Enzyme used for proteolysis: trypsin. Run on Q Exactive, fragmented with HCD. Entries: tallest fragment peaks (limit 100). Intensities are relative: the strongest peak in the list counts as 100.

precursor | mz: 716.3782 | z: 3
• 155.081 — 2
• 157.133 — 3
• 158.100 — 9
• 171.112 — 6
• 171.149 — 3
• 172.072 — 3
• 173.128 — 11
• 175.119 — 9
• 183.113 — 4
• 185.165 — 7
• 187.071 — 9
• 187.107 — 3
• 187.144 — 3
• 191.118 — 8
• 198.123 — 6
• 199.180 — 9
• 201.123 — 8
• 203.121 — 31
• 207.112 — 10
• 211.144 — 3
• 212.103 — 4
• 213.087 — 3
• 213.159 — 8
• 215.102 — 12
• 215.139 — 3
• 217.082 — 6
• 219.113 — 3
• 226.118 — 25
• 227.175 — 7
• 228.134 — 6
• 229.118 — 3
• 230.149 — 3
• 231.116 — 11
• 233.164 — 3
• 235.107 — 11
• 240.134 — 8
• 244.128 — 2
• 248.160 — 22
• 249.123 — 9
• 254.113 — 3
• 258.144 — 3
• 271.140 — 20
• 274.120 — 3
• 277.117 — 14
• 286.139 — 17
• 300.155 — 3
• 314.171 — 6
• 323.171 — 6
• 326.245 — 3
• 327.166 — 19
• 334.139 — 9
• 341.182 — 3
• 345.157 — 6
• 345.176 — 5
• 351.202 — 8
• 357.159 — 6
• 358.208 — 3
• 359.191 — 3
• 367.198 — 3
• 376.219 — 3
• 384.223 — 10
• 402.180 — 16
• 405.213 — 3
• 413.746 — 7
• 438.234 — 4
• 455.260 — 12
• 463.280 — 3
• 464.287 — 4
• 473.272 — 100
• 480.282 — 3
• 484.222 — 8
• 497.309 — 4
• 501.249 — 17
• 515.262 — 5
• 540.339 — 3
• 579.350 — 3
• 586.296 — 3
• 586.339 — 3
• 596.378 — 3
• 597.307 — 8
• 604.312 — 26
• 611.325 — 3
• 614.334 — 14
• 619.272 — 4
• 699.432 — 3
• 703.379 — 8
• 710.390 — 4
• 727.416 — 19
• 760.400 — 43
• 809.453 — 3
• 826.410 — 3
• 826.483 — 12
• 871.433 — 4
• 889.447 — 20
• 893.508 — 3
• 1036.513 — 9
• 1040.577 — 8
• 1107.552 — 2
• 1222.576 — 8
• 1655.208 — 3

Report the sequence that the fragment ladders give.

Since the precursor at m/z 716.3782 has charge 3+, its neutral mass is 2146.113 Da.

The y series is read from the C-terminus and starts from water plus a proton (19.018):
y2 248.160: +229.142 = perhaps K + T (order unknown)
y3 376.219: +128.059 = Q
y4 473.272: +97.053 = P
y5 604.312: +131.040 = M
y6 703.379: +99.067 = V
y7 760.400: +57.021 = G
y8 889.447: +129.047 = E
y9 1036.513: +147.066 = F
y10 1107.552: +71.039 = A
y11 1222.576: +115.024 = D
How far from the last y ion to MH+? 924.54 = a gap of unknown composition

The b ladder begins at 1.007 (a proton) and is read from the N-terminus:
b2 231.116: +230.109 = perhaps E + T, or M + V (order unknown)
b3 345.157: +114.041 = N
b4 402.180: +57.023 = G
b5 501.249: +99.069 = V
b6 614.334: +113.085 = L/I
b7 727.416: +113.082 = L/I
b8 826.483: +99.067 = V
b10 1040.577: +214.094 = perhaps D + V (order unknown)

Between the cleavages of b 826.483 and y 1222.576, by the precursor mass: 99.07 = V

These singly charged ions give only part of the sequence: <230.109>NGVLLVVDAFEGVMPQ<229.142>. L is written for L/I.

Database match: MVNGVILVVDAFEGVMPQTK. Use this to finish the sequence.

Gap 230.109 -> MV (230.109)
Gap 229.142 -> TK (229.143)
Total: 2146.117 Da calculated, 2146.113 Da from the precursor.

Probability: 99%
Fragment matches: 248.16 -> y2, 376.22 -> y3, 473.27 -> y4, 604.31 -> y5, 703.38 -> y6, 760.40 -> y7, 889.45 -> y8, 1036.51 -> y9, 1107.55 -> y10, 1222.58 -> y11, 231.12 -> b2, 345.16 -> b3, 402.18 -> b4, 501.25 -> b5, 614.33 -> b6, 727.42 -> b7, 826.48 -> b8, 1040.58 -> b10, 230.15 -> y2-H2O, 358.21 -> y3-H2O, 359.19 -> y3-NH3, 455.26 -> y4-H2O, 228.13 -> y4-H2O++, 586.30 -> y5-H2O, 871.43 -> y8-H2O, 484.22 -> b5-NH3, 597.31 -> b6-NH3, 809.45 -> b8-NH3, 203.12 -> a2, 586.34 -> a6, 172.07 -> int(NG), 185.17 -> int(VI-CO), 187.07 -> int(DA), 187.11 -> int(VD-CO), 191.12 -> int(AF-CO), 198.12 -> int(PQ-CO), 199.18 -> int(IL-CO), 213.16 -> int(VI), 215.10 -> int(VD), 219.11 -> int(AF), 226.12 -> int(PQ), 227.18 -> int(IL), 249.12 -> int(FE-CO), 271.14 -> int(VNG), 277.12 -> int(FE), 286.14 -> int(VDA), 314.17 -> int(VVD), 326.25 -> int(VIL), 327.17 -> int(PQT), 334.14 -> int(DAF), 357.16 -> int(MPQ), 384.22 -> int(NGVI)